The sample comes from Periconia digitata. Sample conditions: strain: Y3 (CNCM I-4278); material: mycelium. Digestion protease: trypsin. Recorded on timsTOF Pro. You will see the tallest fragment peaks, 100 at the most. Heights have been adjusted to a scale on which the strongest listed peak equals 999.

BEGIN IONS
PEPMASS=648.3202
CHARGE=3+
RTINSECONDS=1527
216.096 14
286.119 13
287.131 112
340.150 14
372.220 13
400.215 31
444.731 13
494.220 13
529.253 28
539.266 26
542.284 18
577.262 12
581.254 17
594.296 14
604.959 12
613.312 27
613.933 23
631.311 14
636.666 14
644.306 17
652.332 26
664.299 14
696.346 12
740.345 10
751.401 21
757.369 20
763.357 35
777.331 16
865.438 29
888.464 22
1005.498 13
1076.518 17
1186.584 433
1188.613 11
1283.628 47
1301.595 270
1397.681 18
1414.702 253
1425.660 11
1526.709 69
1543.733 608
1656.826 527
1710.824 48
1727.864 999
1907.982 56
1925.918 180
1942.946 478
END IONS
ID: SQAIELDPSNHVLYSNR
Confidence: 0.99
Modifications: none; From protein: STI1 domain-containing protein (PDIGIT_LOCUS7499, A0A9W4UFL4); Protein positions: 26-42; Neutral mass: 1941.939 Da; Peptide ends: one end was not made by the enzyme
Marked peaks:
  1727.864 y_15
  1543.733 y_13
  1656.826 y_14
  1942.946 parent
  1186.584 y_10
  1301.595 y_11
  1414.702 y_12
  287.131 b_3
  1526.709 y_13-NH3
  1710.824 y_15-NH3
  1283.628 y_11-H2O
  763.357 y_13-H2O²⁺
  400.215 b_4
  529.253 b_5
  652.332 y_5
  539.266 y_4
  888.464 y_7
  751.401 y_6
  757.369 b_7
  1397.681 y_12-NH3
  216.096 b_2
  444.731 y_7²⁺
  372.220 a_4
  740.345 b_7-NH3